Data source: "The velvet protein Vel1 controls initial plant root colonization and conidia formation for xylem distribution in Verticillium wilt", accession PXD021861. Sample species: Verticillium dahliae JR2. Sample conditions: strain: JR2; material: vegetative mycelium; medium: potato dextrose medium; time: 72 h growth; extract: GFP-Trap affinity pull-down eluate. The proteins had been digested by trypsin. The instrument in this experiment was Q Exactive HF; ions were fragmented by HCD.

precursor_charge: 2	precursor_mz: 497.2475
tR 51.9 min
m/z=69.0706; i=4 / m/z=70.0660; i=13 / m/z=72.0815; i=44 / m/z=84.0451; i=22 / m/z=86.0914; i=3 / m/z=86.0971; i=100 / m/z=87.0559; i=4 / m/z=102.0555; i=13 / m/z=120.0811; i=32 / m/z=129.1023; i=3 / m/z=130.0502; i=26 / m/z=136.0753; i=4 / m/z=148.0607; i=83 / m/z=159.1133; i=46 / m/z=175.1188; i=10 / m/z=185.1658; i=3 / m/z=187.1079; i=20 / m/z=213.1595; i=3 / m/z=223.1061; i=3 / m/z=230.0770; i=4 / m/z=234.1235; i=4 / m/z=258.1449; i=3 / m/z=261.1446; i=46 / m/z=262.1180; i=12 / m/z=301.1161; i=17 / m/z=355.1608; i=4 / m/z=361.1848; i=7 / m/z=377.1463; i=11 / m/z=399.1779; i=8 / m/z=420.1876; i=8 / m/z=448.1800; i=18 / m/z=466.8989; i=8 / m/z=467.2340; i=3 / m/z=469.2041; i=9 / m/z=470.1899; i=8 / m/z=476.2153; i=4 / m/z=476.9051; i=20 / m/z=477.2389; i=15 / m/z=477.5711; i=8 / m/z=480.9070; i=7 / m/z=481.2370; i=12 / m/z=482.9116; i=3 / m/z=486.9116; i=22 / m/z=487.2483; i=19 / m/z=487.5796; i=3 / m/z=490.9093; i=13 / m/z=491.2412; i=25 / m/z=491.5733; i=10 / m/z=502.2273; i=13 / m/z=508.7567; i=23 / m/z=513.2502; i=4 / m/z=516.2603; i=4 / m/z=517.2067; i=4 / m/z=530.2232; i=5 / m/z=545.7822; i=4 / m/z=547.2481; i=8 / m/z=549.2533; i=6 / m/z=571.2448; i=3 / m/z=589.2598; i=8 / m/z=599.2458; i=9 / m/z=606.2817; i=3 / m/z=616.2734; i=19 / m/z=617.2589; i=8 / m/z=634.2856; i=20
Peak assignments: 72.0815 is immonium V | 84.0451 is immonium E-H2O | 86.0971 is immonium L/I | 87.0559 is immonium N | 102.0555 is immonium E | 120.0811 is immonium F | 130.0502 is y1-H2O | 148.0607 is y1 | 159.1133 is a2 | 185.1658 is VI-CO internal | 187.1079 is b2 | 213.1595 is VI internal | 230.0770 is DN internal | 234.1235 is NF-CO internal | 258.1449 is b3 | 261.1446 is y2 | 262.1180 is NF internal | 301.1161 is ADN internal | 355.1608 is b4-H2O | 361.1848 is NFV internal | 377.1463 is DNF internal | 448.1800 is ADNF internal | 469.2041 is b5-H2O | 470.1899 is b5-NH3 | 476.2153 is DNFV internal | 616.2734 is b6-H2O | 617.2589 is b6-NH3 | 634.2856 is b6
Proposed peptide: SVADNFVIE, probability 0.98
Modified residues: none; Monoisotopic mass: 992.4815 Da; Error: -1.0 ppm; Share of listed intensity explained: 65%; Source protein: Coatomer subunit delta (BJF96_g4551, A0A2J8EXR8); Residues: 507-515; Order taken from the database: S1-V2, D4-F6